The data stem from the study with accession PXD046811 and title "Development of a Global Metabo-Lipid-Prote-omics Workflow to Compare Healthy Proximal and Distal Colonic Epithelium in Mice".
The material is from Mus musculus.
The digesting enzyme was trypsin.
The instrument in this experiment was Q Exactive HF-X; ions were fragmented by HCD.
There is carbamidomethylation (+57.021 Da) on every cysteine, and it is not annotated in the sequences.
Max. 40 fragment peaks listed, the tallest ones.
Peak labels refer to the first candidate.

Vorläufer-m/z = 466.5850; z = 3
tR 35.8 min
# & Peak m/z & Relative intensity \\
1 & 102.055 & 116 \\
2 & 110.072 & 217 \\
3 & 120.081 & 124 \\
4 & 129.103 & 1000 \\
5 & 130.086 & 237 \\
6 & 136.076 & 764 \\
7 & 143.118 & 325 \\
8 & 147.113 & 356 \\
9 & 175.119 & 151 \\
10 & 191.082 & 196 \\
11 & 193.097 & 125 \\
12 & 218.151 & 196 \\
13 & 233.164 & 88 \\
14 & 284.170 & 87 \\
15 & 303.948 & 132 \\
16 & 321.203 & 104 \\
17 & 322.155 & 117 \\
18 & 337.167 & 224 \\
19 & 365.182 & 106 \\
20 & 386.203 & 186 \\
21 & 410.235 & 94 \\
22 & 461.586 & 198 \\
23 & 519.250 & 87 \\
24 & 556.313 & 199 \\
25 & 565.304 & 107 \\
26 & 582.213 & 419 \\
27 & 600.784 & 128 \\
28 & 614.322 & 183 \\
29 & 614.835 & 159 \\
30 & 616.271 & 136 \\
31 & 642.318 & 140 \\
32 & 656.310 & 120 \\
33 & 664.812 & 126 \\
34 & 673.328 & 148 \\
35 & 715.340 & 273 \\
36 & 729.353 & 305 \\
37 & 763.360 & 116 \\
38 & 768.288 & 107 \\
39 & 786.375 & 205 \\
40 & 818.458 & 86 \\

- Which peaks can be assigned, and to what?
  * 129.103 = y1-H2O
* 147.113 = y1
* 143.118 = a2
* 729.353 = y6
* 130.086 = y1-NH3
* 110.072 = imm(H)
* 556.313 = b5
* 386.203 = int KEQ
* 614.322 = y10^2+
* 642.318 = y5
* 102.055 = imm(E)
* 365.182 = y6^2+
* 410.235 = b4-H2O
* 284.170 = y2

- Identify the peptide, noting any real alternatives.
  GLKEQLSEQTHK, 99%

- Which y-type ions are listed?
  y1, y2, y5, y6 and y10.

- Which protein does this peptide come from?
  Uveal autoantigen with coiled-coil domains and ankyrin repeats (Uaca, Q8CGB3), residues 1006 to 1017.